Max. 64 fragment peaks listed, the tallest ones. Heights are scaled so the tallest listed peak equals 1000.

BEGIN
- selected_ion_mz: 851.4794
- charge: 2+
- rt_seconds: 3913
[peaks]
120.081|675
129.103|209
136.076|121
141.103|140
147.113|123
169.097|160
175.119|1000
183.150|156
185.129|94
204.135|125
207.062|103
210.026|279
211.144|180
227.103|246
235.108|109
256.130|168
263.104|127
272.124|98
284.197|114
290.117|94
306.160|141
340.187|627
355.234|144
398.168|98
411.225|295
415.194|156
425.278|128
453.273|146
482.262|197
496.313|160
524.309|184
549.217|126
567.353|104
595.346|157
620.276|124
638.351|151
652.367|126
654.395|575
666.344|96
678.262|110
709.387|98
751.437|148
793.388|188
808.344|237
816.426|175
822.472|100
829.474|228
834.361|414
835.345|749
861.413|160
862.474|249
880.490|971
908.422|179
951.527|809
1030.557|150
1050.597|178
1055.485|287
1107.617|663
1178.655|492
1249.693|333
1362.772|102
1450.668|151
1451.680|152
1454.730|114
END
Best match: LPELAAGVAPEPPLATR
Confidence in the match: secure
Modifications: none
Monoisotopic mass: 1700.9461 Da
Precursor mass error: -1.1 ppm
Intensity explained: 57%
Bond coverage: 10 of 16
Observed mass: 1700.944 Da
Order not fixed by the main ion series: L1-P2, P10-E11, P12-T16
What each peak is: {"175.119": "y1", "654.395": "y6", "880.490": "y8", "951.527": "y9", "1050.597": "y10", "1107.617": "y11", "1178.655": "y12", "1249.693": "y13", "1362.772": "y14", "211.144": "b2", "340.187": "b3", "453.273": "b4", "524.309": "b5", "595.346": "b6", "652.367": "b7", "751.437": "b8", "822.472": "b9", "862.474": "y8-H2O", "1030.557": "b11-H2O", "183.150": "a2", "425.278": "a4", "496.313": "a5", "567.353": "a6", "141.103": "internal AP-CO", "169.097": "internal AP", "185.129": "internal LA", "227.103": "internal PE", "411.225": "internal PELA", "482.262": "internal PELAA"}

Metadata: Derived from Homo sapiens. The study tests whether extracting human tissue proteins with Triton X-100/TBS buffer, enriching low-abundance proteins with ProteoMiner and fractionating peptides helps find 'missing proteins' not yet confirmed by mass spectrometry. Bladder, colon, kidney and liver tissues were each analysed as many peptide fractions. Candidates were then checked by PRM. Experimental condition: material: kidney tissue; method: LC-MS/MS, Q Exactive HF. Cleavage enzyme: trypsin. Fragmentation type: HCD.